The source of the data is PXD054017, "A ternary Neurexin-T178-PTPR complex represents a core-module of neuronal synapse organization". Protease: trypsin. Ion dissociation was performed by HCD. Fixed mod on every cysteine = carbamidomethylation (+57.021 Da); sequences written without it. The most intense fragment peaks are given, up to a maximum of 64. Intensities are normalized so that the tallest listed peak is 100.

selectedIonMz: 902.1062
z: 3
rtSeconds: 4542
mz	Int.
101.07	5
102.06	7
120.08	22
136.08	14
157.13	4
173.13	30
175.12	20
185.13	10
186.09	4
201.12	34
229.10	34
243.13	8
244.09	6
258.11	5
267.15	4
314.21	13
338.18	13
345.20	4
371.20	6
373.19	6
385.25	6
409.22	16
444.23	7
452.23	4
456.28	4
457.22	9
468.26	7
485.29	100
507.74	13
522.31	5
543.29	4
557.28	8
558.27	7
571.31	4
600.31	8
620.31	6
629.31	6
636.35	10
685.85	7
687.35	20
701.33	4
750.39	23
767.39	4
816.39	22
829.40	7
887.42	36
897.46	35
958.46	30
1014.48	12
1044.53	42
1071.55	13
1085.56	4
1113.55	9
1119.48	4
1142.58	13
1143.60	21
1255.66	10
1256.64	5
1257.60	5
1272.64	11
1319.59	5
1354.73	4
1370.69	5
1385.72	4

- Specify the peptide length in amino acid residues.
  23 residues in total.

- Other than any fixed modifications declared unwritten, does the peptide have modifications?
  No modification to report.

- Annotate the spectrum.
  [(175.12, "y(1)+"), (338.18, "y(2)+"), (409.22, "y(3)+"), (522.31, "y(4)+"), (636.35, "y(5)+"), (750.39, "y(6)+"), (897.46, "y(7)+"), (1044.53, "y(8)+"), (1143.60, "y(9)+"), (1272.64, "y(10)+"), (1385.72, "y(11)+"), (201.12, "b(2)+"), (314.21, "b(3)+"), (385.25, "b(4)+"), (456.28, "b(5)+"), (571.31, "b(6)+"), (1319.59, "b(12)+"), (173.13, "a(2)+"), (157.13, "internal IA-CO"), (185.13, "internal IA"), (243.13, "internal EL"), (244.09, "internal DQ"), (258.11, "internal QE"), (371.20, "internal QEL"), (101.07, "imm Q"), (102.06, "imm E"), (120.08, "imm F"), (136.08, "imm Y")]

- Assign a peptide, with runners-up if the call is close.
  TVIAADFDNDQELEVFFNNIAYR
Probability correct: 0.99

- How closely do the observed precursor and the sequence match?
  Theoretical m/z 902.1012; mass error +5.6 ppm.

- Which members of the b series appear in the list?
  b2, b3, b4, b5, b6 and b12.